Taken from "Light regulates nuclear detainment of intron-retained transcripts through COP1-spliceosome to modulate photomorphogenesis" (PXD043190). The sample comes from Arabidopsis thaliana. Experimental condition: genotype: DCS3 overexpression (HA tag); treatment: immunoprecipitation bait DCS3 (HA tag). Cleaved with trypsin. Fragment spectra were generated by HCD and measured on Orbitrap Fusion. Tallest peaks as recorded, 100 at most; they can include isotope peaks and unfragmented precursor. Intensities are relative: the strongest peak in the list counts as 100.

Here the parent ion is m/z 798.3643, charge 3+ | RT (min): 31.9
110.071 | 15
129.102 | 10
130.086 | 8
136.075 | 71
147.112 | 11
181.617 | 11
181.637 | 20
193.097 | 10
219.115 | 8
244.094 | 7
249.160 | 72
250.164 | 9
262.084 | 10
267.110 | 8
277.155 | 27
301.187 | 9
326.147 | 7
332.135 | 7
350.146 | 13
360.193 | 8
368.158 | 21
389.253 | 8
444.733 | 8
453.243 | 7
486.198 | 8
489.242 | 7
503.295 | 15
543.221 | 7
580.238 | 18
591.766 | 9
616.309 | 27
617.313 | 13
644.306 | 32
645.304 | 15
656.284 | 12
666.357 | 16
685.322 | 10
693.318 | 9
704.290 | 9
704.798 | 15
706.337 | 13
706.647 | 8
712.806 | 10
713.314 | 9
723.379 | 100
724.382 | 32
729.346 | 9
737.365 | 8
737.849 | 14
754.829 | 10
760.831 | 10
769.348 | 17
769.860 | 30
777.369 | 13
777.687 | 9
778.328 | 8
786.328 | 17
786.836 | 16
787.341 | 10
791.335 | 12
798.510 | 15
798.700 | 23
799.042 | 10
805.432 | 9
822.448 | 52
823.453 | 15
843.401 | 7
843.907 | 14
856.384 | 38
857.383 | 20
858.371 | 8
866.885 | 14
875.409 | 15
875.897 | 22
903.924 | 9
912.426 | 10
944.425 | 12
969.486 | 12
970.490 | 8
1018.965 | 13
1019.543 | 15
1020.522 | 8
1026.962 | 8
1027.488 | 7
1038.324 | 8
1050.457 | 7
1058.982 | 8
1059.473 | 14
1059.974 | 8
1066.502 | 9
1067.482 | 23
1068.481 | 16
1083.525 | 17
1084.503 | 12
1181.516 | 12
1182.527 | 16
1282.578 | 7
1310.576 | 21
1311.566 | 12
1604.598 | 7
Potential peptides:
* YLTEHPDPNNENM(+15.99)VGYNNKK (high)
PTMs: oxidation on M13
Chemical formula: C102H153N29O36S
Calculated monoisotopic mass: 2392.0754 Da
Intensity explained: 66%
Cleavages seen: 13 of 19
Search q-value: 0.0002
Labelled peaks: 110.07 is H immonium, 129.10 is y1-18, 130.09 is y1-17, 136.08 is Y immonium, 147.11 is y1, 244.09 is internal-NE, 249.16 is a2, 250.16 is a2 13C, 262.08 is internal-NM(+15.99), 267.11 is internal-EH, 277.16 is b2, 326.15 is internal-PNN, 350.15 is internal-HPD, 360.19 is b3-18, 368.16 is internal-TEH, 389.25 is y3, 489.24 is b4-18, 503.30 is y4, 616.31 is a5, 617.31 is a5 13C, 644.31 is b5, 645.30 is b5 13C, 666.36 is y5, 704.29 is b12-17(2+), 704.80 is b12-17(2+) 13C, 712.81 is b12(2+), 713.31 is b12(2+) 13C, 723.38 is y6, 724.38 is y6 13C, 769.35 is y13(2+), 786.33 is b13(2+), 786.84 is b13(2+) 13C, 787.34 is b13(2+) 13C2, 805.43 is y7-17, 822.45 is y7, 823.45 is y7 13C, 843.40 is y15-64(2+), 843.91 is y15-64(2+) 13C, 856.38 is b7, 857.38 is b7 13C, 866.89 is y15-17(2+), 875.41 is y15(2+), 969.49 is y8, 970.49 is y8 13C, 1050.46 is b9-17, 1058.98 is y18(2+), 1066.50 is y9-17, 1067.48 is b9, 1068.48 is b9 13C, 1083.53 is y9, 1181.52 is b10, 1182.53 is b10 13C, 1282.58 is a11, 1310.58 is b11